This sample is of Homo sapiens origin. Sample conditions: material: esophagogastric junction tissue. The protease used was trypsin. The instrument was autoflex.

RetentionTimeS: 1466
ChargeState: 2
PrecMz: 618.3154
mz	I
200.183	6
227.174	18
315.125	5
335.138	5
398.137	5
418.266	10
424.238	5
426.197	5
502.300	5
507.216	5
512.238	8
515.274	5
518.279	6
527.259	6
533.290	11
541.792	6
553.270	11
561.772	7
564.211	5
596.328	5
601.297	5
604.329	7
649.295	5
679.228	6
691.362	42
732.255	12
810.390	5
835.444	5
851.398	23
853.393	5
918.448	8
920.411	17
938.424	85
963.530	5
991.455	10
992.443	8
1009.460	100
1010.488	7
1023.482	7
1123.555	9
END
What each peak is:
- y4, 418.266
- y5, 533.290
- y6, 604.329
- y7, 691.362
- y8, 851.398
- y8^2, 426.197
- y9, 938.424
- y10, 1009.460
- y11^2, 561.772
- b2, 227.174
- y5-H2O, 515.274
- y9-H2O, 920.411
- y10-H2O, 991.455
- y10-NH3, 992.443
- y11-NH3^2, 553.270
- b5-H2O, 527.259
Putative peptide: LLASC[Carbamidomethyl]SADGTLK
Confidence: very high, 99%
Next best: none close
PTMs: carbamidomethylation on C5
Precursor error: -5.2 ppm
Intensity explained: 72%
Bond coverage: 8 of 11
Protein match: Apoptotic protease-activating factor 1 (APAF1, O14727)
Location: 757-768
Species: Homo sapiens
Precursor neutral mass: 1234.616 Da
Residues the ladder does not order: G9-K12